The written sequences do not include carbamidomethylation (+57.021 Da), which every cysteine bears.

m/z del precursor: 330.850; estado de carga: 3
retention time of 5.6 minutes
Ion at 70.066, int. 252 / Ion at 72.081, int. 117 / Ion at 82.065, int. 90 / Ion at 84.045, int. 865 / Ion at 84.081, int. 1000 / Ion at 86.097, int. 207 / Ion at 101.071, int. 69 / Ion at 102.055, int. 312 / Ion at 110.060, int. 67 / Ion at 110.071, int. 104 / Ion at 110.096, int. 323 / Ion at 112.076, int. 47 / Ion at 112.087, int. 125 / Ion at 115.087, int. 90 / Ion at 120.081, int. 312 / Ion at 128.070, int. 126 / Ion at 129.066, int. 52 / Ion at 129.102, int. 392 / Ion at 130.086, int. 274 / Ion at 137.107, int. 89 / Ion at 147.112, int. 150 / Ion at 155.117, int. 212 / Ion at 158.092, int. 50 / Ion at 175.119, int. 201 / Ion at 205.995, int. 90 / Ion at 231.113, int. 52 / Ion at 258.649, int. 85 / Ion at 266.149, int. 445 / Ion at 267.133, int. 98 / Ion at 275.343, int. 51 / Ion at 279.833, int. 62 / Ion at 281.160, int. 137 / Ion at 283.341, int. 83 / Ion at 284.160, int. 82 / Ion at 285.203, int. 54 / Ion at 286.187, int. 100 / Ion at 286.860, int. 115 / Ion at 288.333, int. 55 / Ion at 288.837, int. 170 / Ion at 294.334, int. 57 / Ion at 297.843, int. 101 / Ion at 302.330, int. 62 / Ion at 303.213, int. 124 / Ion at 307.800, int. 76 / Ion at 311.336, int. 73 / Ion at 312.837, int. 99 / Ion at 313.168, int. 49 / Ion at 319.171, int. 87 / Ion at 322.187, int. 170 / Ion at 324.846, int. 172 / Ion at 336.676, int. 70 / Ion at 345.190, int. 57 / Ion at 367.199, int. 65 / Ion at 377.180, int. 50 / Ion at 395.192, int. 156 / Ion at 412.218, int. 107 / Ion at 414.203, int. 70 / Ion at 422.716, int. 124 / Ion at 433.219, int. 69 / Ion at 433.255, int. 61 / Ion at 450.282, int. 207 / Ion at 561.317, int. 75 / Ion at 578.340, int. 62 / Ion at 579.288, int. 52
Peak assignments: 147.112: y1, 303.213: y2, 450.282: y3, 578.340: y4, 284.160: b2, 422.716: b6^2, 129.102: y1-H2O, 130.086: y1-NH3, 285.203: y2-H2O, 286.187: y2-NH3, 433.255: y3-NH3, 561.317: y4-NH3, 281.160: y4-NH3^2, 345.190: y5-H2O^2, 266.149: b2-H2O, 267.133: b2-NH3, 395.192: b3-H2O, 414.203: b6-NH3^2, 128.070: a1, 324.846: precursor-H2O^3, 84.045: Imm-E-H2O, 84.081: Imm-K-NH3, 101.071: Imm-Q, 102.055: Imm-E, 112.087: Imm-R-NH3, 120.081: Imm-F
Possible sequences:
  [Delta:H(2)C(2)]-EKEQFRK, likely
Measured neutral mass: 989.528 Da

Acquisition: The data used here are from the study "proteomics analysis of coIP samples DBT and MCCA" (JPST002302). The sample originates from Mus musculus. Conditions of this sample: genotype: wild type; treatment: IgG control pull-down. Proteins were proteolysed with trypsin. The mass spectrometer used was Q Exactive, with HCD as the fragmentation method.